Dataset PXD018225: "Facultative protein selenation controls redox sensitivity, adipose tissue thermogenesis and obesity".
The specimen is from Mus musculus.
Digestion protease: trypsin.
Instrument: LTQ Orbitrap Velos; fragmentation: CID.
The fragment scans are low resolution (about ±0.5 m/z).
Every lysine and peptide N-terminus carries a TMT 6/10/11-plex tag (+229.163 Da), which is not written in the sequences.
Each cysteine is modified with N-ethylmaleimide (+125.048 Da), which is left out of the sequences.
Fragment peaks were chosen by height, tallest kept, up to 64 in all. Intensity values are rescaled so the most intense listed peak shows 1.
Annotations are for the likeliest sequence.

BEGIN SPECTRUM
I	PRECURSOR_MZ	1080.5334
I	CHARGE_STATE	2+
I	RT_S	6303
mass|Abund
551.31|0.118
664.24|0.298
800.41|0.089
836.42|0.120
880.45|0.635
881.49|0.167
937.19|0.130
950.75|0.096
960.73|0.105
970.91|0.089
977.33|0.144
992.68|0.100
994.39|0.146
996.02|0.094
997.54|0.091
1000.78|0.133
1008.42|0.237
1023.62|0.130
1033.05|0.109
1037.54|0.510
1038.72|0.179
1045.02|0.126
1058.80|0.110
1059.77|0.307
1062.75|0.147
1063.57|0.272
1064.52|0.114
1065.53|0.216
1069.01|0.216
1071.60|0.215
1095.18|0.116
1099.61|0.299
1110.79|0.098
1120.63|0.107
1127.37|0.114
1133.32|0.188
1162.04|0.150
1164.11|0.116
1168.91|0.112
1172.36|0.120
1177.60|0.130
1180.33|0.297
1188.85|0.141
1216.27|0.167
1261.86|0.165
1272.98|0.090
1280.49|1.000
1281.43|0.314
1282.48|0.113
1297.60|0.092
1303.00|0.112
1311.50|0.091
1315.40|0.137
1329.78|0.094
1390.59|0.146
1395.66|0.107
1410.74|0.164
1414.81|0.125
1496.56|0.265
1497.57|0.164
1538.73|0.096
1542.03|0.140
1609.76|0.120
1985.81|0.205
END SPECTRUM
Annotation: 994.39 y8, 1065.53 y9 +A, 1280.49 y12 +GAS, 1395.66 y13 +D, 1496.56 y14 +T, 1609.76 y15 +L, 551.31 b3 +SSF, 664.24 b4 +L, 880.45 b6 +TD, 1008.42 b8 +GA, 1297.60 b11 +SAM, 1410.74 b12 +L, 1985.81 b17, 977.33 y8-NH3, 1071.60 prec-H2O++, 881.49 b6 isotope, 1281.43 y12 isotope, 1497.57 y14 isotope
Rank 1: SSFLTDGASAMLIMSEDR (near certain, 99%)
Chemical formula: C88[13C]4H151N22[15N]O32S2
Theoretical neutral mass: 2159.0441 Da
Precursor mass error: +3.7 ppm
Backbone bonds with an ion: 10 of 17
From protein: Trifunctional enzyme subunit beta, mitochondrial (Hadhb, Q99JY0)
Residues: 309-326
Peptide ends: one end was not made by the enzyme
Order not shown by the fragments: S1-F3, G7-A8, I13-D17